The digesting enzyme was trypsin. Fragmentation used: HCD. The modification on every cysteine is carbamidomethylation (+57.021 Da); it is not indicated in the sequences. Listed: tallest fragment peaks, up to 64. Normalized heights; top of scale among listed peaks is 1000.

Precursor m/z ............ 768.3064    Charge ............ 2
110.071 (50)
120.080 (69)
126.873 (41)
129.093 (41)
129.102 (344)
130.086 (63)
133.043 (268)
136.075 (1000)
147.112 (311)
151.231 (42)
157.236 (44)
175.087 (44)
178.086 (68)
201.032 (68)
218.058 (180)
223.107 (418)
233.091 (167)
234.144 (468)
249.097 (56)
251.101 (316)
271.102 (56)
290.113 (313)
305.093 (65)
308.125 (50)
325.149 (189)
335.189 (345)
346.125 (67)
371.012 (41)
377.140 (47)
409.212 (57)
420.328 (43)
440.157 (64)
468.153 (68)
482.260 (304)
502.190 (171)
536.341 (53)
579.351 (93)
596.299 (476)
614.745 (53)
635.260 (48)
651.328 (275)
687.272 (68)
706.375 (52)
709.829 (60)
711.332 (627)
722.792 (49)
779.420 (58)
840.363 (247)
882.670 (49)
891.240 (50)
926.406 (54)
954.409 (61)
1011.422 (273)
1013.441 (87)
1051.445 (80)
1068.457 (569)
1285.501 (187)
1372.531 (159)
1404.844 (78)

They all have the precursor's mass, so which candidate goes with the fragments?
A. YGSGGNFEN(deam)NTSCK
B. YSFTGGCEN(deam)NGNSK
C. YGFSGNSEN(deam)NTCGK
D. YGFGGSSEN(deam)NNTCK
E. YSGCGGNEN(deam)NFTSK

Best fit: E

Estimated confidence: 0.85
Other possibilities: YSGCGGNENN(deam)FTSK (confidence 0.15)
Ions assigned under the best match: y1+ at 147.112, y2+ at 234.144, y3+ at 335.189, y4+ at 482.260, y5+ at 596.299, y6+ at 711.332, y7+ at 840.363, y8+ at 954.409, y9+ at 1011.422, y10+ at 1068.457, y11++ at 614.745, y12+ at 1285.501, y13+ at 1372.531, b2+ at 251.101, b3+ at 308.125, b4+ at 468.153, y1-H2O+ at 129.102, y1-NH3+ at 130.086, y10-NH3+ at 1051.445, b2-H2O+ at 233.091, b3-H2O+ at 290.113, a2+ at 223.107, a4+ at 440.157, GC internal at 218.058, N(deam)NF internal at 377.140, imm. F at 120.080, imm. C(cam) at 133.043, imm. Y at 136.075